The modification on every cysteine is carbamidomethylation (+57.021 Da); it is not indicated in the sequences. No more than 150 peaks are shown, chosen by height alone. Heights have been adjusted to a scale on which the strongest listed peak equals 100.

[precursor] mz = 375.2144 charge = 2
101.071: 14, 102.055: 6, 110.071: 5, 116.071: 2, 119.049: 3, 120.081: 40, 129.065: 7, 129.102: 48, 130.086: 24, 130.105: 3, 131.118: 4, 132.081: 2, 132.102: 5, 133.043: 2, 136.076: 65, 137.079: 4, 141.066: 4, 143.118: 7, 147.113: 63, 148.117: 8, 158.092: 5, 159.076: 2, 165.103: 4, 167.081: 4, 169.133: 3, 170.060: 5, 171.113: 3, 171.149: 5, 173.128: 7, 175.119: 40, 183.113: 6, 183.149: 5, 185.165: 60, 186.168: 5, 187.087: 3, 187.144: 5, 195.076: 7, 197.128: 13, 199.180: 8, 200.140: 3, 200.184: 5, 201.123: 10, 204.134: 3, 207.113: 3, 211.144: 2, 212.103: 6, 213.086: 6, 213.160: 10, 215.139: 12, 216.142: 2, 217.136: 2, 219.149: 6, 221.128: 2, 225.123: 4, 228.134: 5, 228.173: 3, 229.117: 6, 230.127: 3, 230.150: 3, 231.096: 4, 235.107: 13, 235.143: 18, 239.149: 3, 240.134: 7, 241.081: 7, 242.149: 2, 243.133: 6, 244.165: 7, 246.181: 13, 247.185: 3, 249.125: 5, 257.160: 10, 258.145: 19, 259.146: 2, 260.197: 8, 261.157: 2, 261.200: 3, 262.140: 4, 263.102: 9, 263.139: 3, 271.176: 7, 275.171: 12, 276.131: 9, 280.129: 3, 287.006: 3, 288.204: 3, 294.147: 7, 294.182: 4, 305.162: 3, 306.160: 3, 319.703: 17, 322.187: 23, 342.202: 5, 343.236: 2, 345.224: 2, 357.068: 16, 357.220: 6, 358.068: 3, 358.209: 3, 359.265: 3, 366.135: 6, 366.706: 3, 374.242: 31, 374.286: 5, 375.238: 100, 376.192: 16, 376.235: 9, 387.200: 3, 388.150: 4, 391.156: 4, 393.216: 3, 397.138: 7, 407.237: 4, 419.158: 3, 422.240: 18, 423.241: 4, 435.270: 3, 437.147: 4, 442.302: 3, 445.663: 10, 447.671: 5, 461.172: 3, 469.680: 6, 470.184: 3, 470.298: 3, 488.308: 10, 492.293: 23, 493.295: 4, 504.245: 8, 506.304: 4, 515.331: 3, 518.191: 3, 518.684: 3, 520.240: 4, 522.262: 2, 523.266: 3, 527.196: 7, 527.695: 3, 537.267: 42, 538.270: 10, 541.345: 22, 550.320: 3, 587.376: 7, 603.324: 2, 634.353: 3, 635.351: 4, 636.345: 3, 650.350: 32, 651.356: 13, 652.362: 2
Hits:
1) AVSVM(ox)VK (secure, 99%)
Modifications: oxidation on M5; Molecular formula: C32H60N8O10S; Calculated mass: 748.4153 Da; Explained intensity: 16%; Cleavages seen: 5 of 6; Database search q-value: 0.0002; Species: Homo sapiens; Neutral mass: 748.414 Da; Residues whose order the peaks leave open: A1-V2
Matched peaks:
  129.102 y1-18
  130.086 y1-17
  130.105 y1-18 M+1
  143.118 a2
  147.113 y1
  148.117 y1 M+1
  171.113 b2
  228.173 y2-18
  230.150 a3
  240.134 b3-18
  246.181 y2
  247.185 y2 M+1
  258.145 b3
  259.146 b3 M+1
  366.706 p-17^2
  393.216 y3
  504.245 b5

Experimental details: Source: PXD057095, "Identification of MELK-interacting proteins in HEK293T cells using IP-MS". The sample originates from Homo sapiens. The sample: strain: HEK293T; material: cell lysate; extract: anti-FLAG immunoprecipitate, 3×FLAG peptide eluate; time: 48 h after transfection. Digestion protease: trypsin. The mass spectrometer used was Q Exactive HF, with HCD as the fragmentation method.